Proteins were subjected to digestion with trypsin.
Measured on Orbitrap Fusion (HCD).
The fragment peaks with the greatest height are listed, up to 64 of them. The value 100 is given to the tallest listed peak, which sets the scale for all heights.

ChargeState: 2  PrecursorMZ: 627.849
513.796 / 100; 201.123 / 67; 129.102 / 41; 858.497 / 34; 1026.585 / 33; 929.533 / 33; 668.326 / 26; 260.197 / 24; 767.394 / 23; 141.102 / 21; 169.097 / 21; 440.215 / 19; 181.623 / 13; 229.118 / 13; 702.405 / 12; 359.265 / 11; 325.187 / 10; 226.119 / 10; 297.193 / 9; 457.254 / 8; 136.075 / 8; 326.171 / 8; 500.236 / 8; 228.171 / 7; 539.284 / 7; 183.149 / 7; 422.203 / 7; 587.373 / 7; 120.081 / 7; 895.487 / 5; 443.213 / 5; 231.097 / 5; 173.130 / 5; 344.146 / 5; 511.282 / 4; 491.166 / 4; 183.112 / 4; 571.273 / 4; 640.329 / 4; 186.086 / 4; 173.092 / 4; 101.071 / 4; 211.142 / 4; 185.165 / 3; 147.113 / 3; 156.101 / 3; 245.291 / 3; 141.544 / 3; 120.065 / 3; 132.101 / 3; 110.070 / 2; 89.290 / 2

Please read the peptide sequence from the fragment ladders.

Neutral precursor mass: 1253.683 Da, from m/z 627.849 at charge 2+.

y series, C-terminal residue first, counted from water plus a proton (19.018):
y1 132.101: +113.083 = L/I
y2 260.197: +128.096 = K
y3 359.265: +99.068 = V
y5 587.373: +228.108 = a gap that fits D + L/I, or E + V, or M + P (order open)
y6 702.405: +115.032 = D
y? 858.497: +156.092 = a gap that fits R, or G + V (order open)
y? 929.533: +71.036 = A
y? 1026.585: +97.052 = P
Gap from the last y ion to MH+: 228.11 = a gap that fits D + L/I, or E + V, or M + P, or N + N (order open)

b ions, from the N-terminus, starting at a proton (1.007):
b2 229.118: +228.111 = a gap that fits D + L/I, or E + V, or M + P (order open)
b3 326.171: +97.053 = P
b? 668.326: +342.155 = an unassigned stretch
b? 767.394: +99.068 = V

From b 767.394, y 359.265 and the neutral mass: 129.04 = E

So far the sequence reads <228.111>PA<156.092>DVEVKL, with masses in place of the unread parts. I and L are not distinguished.

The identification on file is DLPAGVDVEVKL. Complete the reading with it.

Gap 228.111 -> DL (228.111)
Gap 156.092 -> GV (156.090)
The whole peptide comes to 1253.687 Da, against 1253.683 measured.

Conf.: very strong
Ions assigned: 513.796 y(10)++; 201.123 a(2); 858.497 y(8); 1026.585 y(10); 929.533 y(9); 668.326 b(7); 260.197 y(2); 767.394 b(8); 141.102 int. PA-CO; 169.097 int. PA; 440.215 int. PAGVD; 229.118 b(2); 702.405 y(6); 359.265 y(3); 325.187 int. PAGV; 226.119 int. PAG; 326.171 b(3); 228.171 int. VK; 539.284 int. PAGVDV; 183.149 int. LP-CO; 587.373 y(5); 443.213 int. VDVE; 344.146 int. DVE; 640.329 a(7); 211.142 int. LP; 132.101 y(1)